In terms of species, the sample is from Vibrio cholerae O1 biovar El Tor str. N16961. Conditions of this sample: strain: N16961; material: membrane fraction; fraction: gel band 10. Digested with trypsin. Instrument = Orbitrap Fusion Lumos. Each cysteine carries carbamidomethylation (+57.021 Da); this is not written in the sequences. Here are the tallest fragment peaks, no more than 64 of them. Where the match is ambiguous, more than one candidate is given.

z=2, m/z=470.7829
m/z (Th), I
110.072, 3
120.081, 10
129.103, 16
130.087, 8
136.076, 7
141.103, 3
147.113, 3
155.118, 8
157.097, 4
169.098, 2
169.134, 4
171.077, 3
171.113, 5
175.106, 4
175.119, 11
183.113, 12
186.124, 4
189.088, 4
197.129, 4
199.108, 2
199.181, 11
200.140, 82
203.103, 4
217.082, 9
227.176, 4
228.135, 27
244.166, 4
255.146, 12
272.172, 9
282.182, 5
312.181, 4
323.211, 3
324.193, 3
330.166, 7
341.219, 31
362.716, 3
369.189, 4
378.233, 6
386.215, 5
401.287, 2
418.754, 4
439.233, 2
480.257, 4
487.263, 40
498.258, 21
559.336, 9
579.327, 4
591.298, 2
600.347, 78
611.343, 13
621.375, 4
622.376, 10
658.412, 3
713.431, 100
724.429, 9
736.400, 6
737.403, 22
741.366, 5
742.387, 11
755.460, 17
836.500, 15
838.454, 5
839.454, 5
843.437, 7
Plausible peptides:
- NLLITNPR, near certain, 99%
Mods: none
Formula: C41H73N13O12
Calculated mass: 939.5502 Da
Cleavages seen: 6 of 7
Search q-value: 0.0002
From protein: Long-chain-fatty-acid--CoA ligase (VC_1985, Q9KQL3)
Residues: 279-286
Residues the ladder does not order: N1-L2
Marked peaks:
y1	175.119
int LL-28	199.181
a2	200.140
int LL	227.176
b2	228.135
y2-17	255.146
y2	272.172
b3-18	323.211
b3-17	324.193
b3	341.219
y3-17	369.189
y3	386.215
y4	487.263
y5	600.347
y6	713.431